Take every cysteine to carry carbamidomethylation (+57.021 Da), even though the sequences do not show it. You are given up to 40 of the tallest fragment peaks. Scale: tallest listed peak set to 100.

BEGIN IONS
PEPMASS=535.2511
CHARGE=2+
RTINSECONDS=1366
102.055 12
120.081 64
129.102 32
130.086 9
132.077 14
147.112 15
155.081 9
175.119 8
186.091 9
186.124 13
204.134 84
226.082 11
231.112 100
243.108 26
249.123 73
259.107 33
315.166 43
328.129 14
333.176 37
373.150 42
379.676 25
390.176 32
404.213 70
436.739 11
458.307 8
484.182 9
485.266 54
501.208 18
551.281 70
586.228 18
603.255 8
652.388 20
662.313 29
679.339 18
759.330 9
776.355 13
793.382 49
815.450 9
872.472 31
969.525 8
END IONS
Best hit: EFNQFAEGK, probability 0.99
Mods: none; Monoisotopic mass: 1068.4876 Da; Precursor error: +0.0 ppm; Share of listed intensity explained: 68%; Backbone bonds with an ion: 7 of 8; Observed mass: 1068.488 Da; Order not fixed by the main ion series: E1-F2
Assignments: 204.134 [y2+], 249.123 [a2+], 551.281 [y5+], 404.213 [y4+], 120.081 [Imm-F], 793.382 [y7+], 315.166 [y3-H2O+], 373.150 [b3-H2O+], 333.176 [y3+], 259.107 [b2-H2O+], 129.102 [y1-H2O+], 390.176 [int FNQ], 662.313 [y6-NH3+], 243.108 [int NQ], 679.339 [y6+], 501.208 [b4-H2O+], 147.112 [y1+], 186.124 [y2-H2O+], 776.355 [y7-NH3+], 102.055 [a1+], 130.086 [y1-NH3+]

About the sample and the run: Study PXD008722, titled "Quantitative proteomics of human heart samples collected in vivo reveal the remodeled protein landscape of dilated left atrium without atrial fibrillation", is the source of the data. The sample material stems from Homo sapiens. Sample details: material: right atrium biopsy; clinical group: mitral valve regurgitation; fraction: 4. The sample was digested using trypsin. Spectra were recorded on Q Exactive using HCD fragmentation.